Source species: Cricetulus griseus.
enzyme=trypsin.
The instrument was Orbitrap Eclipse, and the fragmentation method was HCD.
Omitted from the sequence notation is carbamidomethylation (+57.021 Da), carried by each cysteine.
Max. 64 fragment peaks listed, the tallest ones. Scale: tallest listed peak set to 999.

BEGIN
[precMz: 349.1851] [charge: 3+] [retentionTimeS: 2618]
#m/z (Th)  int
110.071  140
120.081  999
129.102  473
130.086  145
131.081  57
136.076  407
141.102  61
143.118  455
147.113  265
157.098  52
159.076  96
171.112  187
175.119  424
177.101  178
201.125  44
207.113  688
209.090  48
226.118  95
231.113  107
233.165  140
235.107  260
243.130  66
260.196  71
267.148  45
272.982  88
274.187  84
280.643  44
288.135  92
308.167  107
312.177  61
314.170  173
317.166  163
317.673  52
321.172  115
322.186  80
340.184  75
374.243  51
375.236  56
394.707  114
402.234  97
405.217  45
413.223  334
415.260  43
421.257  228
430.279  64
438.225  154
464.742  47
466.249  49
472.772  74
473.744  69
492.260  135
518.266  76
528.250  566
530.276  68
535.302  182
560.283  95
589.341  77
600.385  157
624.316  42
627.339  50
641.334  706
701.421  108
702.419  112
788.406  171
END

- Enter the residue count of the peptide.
  Length: 9 residues.

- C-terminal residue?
  It is arginine (R).

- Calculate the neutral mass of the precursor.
  Taking the proton mass 1.00728 off the m/z and then multiplying by 3 gives 1044.533 Da.

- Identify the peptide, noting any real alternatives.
  VASFLDTHR (firm)

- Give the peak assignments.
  [(110.071, "immonium H"), (120.081, "immonium F"), (131.081, "internal-AS-CO"), (143.118, "a2"), (159.076, "internal-AS"), (171.112, "b2"), (175.119, "y1"), (207.113, "y3(2+)"), (235.107, "internal-SF"), (312.177, "y2"), (321.172, "y5(2+)"), (394.707, "y6(2+)"), (405.217, "b4"), (413.223, "y3"), (438.225, "y7(2+)"), (464.742, "y8-H2O(2+)"), (473.744, "y8(2+)"), (528.250, "y4"), (624.316, "y5-NH3"), (641.334, "y5"), (788.406, "y6")]

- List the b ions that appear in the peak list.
  b2 and b4.

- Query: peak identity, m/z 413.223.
  The peak at m/z 413.223 comes from y3, that is, the last 3 residues (THR), charge 1+.